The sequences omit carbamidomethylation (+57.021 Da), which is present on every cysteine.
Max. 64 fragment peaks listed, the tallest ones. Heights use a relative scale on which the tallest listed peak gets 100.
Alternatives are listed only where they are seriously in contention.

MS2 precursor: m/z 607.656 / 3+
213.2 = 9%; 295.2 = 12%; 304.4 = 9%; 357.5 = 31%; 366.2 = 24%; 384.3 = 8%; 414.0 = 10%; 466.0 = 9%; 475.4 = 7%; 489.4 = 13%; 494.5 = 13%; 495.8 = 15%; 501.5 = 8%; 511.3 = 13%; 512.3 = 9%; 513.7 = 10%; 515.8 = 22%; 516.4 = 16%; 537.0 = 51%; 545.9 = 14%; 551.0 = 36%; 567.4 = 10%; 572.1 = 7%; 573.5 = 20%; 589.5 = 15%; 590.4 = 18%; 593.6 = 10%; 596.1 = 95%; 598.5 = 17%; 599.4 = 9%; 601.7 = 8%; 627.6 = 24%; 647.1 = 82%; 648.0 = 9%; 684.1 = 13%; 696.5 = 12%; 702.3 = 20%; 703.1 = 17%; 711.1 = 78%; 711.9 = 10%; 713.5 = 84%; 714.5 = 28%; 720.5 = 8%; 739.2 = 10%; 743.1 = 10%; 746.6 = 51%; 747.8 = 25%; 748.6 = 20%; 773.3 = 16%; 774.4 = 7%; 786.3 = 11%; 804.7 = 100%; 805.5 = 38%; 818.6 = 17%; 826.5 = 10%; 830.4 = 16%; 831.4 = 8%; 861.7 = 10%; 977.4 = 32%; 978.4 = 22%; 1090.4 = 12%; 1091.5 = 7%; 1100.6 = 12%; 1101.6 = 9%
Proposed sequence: QGGSAQFDGFIPDLLKK 99%
Modified residues: none | Molecular formula: C83H129N21O25 | Theoretical neutral mass: 1819.9468 Da | Share of listed intensity explained: 38% | Bond coverage: 9 of 16 | Order not shown by the fragments: Q1-G2, G3-S4, G9-F10, P12-D13, L14-K17
Peak labels: 501.5 = y4, 713.5 = y6, 357.5 = y6 2+, 826.5 = y7, 414.0 = y7 2+, 515.8 = y9 2+, 573.5 = y10 2+, 647.1 = y11 2+, 711.1 = y12 2+, 746.6 = y13 2+, 818.6 = y15 2+, 384.3 = b5-NH3, 511.3 = b6-H2O, 830.4 = b9-H2O, 489.4 = b10-H2O 2+, 545.9 = b11-H2O 2+ or y15 3+, 601.7 = precursor-H2O 3+, 714.5 = y6 13C, 831.4 = b9-H2O 13C

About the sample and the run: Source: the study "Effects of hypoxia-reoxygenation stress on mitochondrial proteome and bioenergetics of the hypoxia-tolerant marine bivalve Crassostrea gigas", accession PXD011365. The sample derives from Magallana gigas. The protease used was trypsin. Fragment masses are of low resolution, good to about 0.5 m/z.